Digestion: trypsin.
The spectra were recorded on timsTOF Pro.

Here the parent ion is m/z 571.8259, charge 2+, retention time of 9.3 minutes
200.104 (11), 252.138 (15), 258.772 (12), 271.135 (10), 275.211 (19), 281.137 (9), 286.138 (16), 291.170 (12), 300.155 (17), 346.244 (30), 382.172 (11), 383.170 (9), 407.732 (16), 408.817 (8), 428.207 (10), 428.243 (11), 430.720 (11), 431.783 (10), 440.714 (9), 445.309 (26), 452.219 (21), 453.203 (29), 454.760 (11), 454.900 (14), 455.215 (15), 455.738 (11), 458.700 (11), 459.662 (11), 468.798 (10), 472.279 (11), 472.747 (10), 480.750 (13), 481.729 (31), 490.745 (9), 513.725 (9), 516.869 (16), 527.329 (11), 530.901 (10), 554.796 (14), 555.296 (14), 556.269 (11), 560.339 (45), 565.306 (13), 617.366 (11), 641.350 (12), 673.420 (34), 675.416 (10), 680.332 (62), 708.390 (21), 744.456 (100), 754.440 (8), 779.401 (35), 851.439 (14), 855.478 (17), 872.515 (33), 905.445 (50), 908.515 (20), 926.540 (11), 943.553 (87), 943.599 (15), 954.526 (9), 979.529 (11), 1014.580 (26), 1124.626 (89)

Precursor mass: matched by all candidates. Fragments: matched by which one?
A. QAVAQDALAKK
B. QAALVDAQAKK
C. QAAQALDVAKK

Result: C, QAAQALDVAKK.

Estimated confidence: 0.99
Fragment ions:
m/z 275.211: y2 +KK
m/z 346.244: y3 +A
m/z 445.309: y4 +V
m/z 560.339: y5 +D
m/z 673.420: y6 +L
m/z 744.456: y7 +A
m/z 872.515: y8 +Q
m/z 943.553: y9 +A
m/z 472.279: y9(2+)
m/z 1014.580: y10 +A
m/z 200.104: b2 +QA
m/z 271.135: b3 +A
m/z 855.478: y8-NH3
m/z 428.243: y8-NH3(2+)
m/z 926.540: y9-NH3
m/z 382.172: b4-NH3
m/z 452.219: b5-H2O
m/z 453.203: b5-NH3
m/z 565.306: b6-H2O
m/z 680.332: b7-H2O
m/z 779.401: b8-H2O
m/z 851.439: b9-NH3
m/z 979.529: b10-NH3
m/z 286.138: internal DVA
m/z 300.155: internal ALD